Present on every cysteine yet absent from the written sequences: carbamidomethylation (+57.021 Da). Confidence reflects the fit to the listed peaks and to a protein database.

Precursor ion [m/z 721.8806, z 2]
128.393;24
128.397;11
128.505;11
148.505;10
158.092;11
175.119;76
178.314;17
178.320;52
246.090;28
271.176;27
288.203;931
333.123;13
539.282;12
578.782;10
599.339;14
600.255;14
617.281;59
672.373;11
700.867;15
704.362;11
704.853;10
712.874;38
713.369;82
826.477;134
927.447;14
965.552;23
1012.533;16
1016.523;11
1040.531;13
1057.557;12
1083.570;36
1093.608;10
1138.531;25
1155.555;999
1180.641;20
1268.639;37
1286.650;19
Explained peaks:
1155.56  b10
288.20  y2
826.48  y7
713.37  parent-NH3^2
175.12  y1
617.28  b5
712.87  parent-H2O^2
1268.64  b11
246.09  b2
271.18  y2-NH3
1138.53  b10-NH3
965.55  y8-NH3
1180.64  y10-NH3
1012.53  a9
927.45  b8
600.26  b5-NH3
599.34  y10^2
1040.53  b9
333.12  b3
539.28  internal-PVNLD
158.09  y1-NH3
1093.61  y9-NH3
Top candidate: MNSQRPVNLDLR (very high)
Calculated mass: 1441.7460 Da; Precursor mass error: +0.5 ppm; Matched intensity: 91%; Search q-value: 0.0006; Precursor neutral mass: 1441.747 Da

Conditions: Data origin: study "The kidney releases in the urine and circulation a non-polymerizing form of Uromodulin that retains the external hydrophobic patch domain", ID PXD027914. Digestion enzyme: trypsin. MS/MS fragmentation: HCD.